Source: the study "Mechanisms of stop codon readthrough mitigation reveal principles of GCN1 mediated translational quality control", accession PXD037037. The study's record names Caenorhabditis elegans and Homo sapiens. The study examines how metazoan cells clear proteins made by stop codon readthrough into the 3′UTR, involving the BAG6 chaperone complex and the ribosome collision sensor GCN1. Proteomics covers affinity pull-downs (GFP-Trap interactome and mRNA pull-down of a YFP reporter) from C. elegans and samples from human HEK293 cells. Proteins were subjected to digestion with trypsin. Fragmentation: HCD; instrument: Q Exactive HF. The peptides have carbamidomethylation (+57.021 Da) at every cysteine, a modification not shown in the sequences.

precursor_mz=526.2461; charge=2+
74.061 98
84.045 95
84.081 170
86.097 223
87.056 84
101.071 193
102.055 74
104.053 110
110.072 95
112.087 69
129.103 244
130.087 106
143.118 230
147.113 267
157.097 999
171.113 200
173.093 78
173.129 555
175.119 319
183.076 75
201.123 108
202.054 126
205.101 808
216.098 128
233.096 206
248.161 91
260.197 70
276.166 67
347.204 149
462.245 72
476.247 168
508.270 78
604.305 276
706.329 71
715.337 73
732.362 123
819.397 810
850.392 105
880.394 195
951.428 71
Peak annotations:
  175.12 y1 +R
  276.17 y2 +T
  347.20 y3 +A
  476.25 y4 +E
  604.31 y5 +Q
  732.36 y6 +Q
  819.40 y7 +S
  233.10 b2 +TM
  715.34 y6-NH3
  74.06 a1
  205.10 a2
  84.05 E-H2O immonium
  101.07 Q immonium
  102.06 E immonium
  104.05 M immonium
  112.09 R-NH3 immonium
Ranking: {"TMSQQEATR": "very strong, 99%"}
Mods: none | Chemical formula: C40H70N14O17S | Calculated mass: 1050.4764 Da | Share of listed intensity explained: 45% | Bond coverage: 7 of 8 | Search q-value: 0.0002 | Precursor neutral mass: 1050.478 Da | Residues whose order the peaks leave open: T1-M2